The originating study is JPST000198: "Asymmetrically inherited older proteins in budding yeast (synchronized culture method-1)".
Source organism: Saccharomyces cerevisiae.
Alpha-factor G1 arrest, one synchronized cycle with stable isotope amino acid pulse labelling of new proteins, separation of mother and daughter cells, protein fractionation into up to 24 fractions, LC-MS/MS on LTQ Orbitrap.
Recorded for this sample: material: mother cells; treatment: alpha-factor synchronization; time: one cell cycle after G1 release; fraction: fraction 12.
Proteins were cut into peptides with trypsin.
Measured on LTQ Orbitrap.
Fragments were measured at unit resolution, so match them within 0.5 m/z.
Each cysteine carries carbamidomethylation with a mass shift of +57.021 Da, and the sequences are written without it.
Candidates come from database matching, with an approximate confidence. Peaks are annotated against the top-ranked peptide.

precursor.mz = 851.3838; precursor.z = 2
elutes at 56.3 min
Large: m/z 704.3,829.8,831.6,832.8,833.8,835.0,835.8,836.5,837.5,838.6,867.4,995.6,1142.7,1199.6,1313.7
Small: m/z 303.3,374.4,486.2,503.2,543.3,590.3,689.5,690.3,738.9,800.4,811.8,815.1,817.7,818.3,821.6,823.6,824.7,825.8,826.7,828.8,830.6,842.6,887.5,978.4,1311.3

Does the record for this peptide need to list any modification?
Nope.

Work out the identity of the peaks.
y3: 303.3
y4: 374.4
y6: 590.3
y7: 704.3
y8: 867.4
y9: 995.6
y10: 1142.7
y11: 1199.6
y12: 1313.7
y13 2+: 738.9
y9-NH3: 978.4
b5-NH3: 486.2
b6-NH3: 543.3
b7-H2O: 689.5
b7-NH3: 690.3
b8-NH3: 818.3
b5 or y5: 503.2
precursor-H2O 2+: 842.6

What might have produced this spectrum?
1. GPAYNGFQYNSEAGAR	high, 99%

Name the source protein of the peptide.
Biotin--protein ligase (BPL1, P48445), residues 125 to 140.

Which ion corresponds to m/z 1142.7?
The peak at m/z 1142.7 is y10: the last 10 residues (FQYNSEAGAR), charge 1+.

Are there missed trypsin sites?
No missed cleavages.

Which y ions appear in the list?
y3, y4, y6, y7, y8, y9, y10, y11, y12 and y13.